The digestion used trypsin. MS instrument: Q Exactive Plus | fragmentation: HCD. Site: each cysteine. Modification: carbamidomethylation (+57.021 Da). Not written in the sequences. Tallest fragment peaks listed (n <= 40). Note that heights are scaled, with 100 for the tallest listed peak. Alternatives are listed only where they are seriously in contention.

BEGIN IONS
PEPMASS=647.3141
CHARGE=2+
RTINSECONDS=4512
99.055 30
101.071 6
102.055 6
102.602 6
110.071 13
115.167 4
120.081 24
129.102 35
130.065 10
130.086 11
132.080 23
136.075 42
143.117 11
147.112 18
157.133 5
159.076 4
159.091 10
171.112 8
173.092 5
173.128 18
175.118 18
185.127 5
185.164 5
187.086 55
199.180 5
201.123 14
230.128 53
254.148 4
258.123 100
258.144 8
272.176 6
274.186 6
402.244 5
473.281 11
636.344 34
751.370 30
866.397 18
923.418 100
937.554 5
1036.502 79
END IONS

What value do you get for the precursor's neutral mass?
1292.614 Da; that is (m/z − 1.00728) times 2.

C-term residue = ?
Arginine, symbol R.

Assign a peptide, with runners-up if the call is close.
AWLGDDYAQVR (99%)

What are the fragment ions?
m/z 101.071: imm. Q
m/z 136.075: imm. Y
m/z 143.117: internal LG-CO
m/z 159.091: imm. W
m/z 171.112: internal LG
m/z 175.118: y(1)
m/z 230.128: a(2)
m/z 258.123: b(2)
m/z 274.186: y(2)
m/z 402.244: y(3)
m/z 473.281: y(4)
m/z 636.344: y(5)
m/z 751.370: y(6)
m/z 866.397: y(7)
m/z 923.418: y(8)
m/z 1036.502: y(9)